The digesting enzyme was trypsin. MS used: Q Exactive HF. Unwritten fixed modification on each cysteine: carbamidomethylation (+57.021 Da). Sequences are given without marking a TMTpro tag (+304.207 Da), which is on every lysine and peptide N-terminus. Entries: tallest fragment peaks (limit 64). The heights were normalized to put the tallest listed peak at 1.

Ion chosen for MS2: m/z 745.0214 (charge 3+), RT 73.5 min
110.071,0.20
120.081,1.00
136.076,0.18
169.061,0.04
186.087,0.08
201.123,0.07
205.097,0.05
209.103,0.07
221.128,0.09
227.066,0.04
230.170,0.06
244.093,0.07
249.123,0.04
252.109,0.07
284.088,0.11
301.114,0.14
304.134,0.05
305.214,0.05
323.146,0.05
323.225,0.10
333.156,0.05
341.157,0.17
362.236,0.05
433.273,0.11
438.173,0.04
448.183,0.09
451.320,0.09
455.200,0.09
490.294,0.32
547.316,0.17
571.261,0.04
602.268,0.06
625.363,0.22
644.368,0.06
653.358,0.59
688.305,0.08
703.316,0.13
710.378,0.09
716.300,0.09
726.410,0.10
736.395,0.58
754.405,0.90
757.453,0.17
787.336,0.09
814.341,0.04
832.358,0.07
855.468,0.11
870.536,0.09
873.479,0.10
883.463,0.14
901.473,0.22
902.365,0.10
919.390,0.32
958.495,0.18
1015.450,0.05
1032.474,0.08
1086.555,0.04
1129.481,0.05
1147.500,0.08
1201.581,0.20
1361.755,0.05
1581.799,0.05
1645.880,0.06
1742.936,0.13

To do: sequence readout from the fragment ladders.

Precursor record: m/z 745.0214 | charge 3+ | neutral mass 2232.042 Da.

Reading from the C-terminal end, the y series starts at water plus a proton (19.018):
y? 341.157: +322.139 = a gap that this step does not resolve
y? 455.200: +114.043 = N
y? 602.268: +147.068 = F
y? 703.316: +101.048 = T
y? 832.358: +129.042 = E
y? 919.390: +87.032 = S
y? 1032.474: +113.084 = L/I
y? 1147.500: +115.026 = D
Delta (MH+ - last y): 1085.55 = a gap that this step does not resolve

b ladder (N-terminus first), start = proton (1.007):
b1 362.236: +361.229 = G with the terminal +304.21
b2 433.273: +71.037 = A
b3 490.294: +57.021 = G
b4 653.358: +163.064 = Y
b5 754.405: +101.047 = T
b6 901.473: +147.068 = F
b7 958.495: +57.022 = G
b8 1086.555: +128.060 = Q
b9 1201.581: +115.026 = D

These singly charged ions give only part of the sequence: GAGYTFGQDLSETFN[322.139]. I and L are not distinguished.

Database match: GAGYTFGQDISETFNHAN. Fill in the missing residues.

Gap 322.139 -> HAN (322.139)
The peptide's calculated mass is 2232.041 Da.

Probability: 99%
Annotated peaks:
| m/z | ion |
|---|---|
| 341.16 | y(3) |
| 455.20 | y(4) |
| 602.27 | y(5) |
| 703.32 | y(6) |
| 832.36 | y(7) |
| 919.39 | y(8) |
| 1032.47 | y(9) |
| 1147.50 | y(10) |
| 362.24 | b(1) |
| 433.27 | b(2) |
| 490.29 | b(3) |
| 653.36 | b(4) |
| 754.41 | b(5) |
| 901.47 | b(6) |
| 958.50 | b(7) |
| 1086.56 | b(8) |
| 1201.58 | b(9) |
| 186.09 | y(2)-18 |
| 323.15 | y(3)-18 |
| 438.17 | y(4)-17 |
| 814.34 | y(7)-18 |
| 902.37 | y(8)-17 |
| 1015.45 | y(9)-17 |
| 1129.48 | y(10)-18 |
| 736.40 | b(5)-18 |
| 883.46 | b(6)-18 |
| 625.36 | a(4) |
| 726.41 | a(5) |
| 873.48 | a(6) |
| 201.12 | int IS |
| 205.10 | int FG |
| 209.10 | int HA |
| 221.13 | int TF-28 |
| 244.09 | int QD |
| 249.12 | int TF |
| 252.11 | int NH |
| 301.11 | int GQD |
| 333.16 | int FGQ |
| 448.18 | int FGQD |
| 110.07 | imm H |
| 120.08 | imm F |
| 136.08 | imm Y |
| 305.21 | tag ion |